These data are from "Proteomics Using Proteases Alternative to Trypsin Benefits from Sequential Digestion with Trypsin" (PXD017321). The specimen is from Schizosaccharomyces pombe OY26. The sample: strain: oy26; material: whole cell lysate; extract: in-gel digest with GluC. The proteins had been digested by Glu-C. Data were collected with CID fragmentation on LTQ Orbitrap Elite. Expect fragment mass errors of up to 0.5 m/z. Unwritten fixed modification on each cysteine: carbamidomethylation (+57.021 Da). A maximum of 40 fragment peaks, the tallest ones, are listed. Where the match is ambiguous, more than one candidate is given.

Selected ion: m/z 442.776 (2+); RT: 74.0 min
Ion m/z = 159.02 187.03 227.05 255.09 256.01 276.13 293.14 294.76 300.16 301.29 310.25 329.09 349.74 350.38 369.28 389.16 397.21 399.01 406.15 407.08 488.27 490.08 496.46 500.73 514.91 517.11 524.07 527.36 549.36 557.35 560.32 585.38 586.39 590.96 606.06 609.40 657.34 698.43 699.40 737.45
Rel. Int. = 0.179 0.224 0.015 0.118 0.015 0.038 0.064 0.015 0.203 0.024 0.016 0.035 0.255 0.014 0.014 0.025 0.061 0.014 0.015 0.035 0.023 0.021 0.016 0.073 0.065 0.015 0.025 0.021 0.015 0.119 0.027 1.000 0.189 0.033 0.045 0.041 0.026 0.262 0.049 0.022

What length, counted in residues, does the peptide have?
Length: 8 residues.

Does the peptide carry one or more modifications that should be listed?
Nope.

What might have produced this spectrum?
SVIPVIKE
Conf.: near certain

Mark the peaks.
mz,ion
276.13,y2
389.16,y3
488.27,y4
585.38,y5
293.14,y5 2+
698.43,y6
349.74,y6 2+
187.03,b2
300.16,b3
397.21,b4
609.40,b6
737.45,b7
159.02,a2
586.39,y5 iso1
699.40,y6 iso1

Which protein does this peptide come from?
Probable hydroxyacylglutathione hydrolase glo2 (glo2, Q9UT36), residues 40 to 47.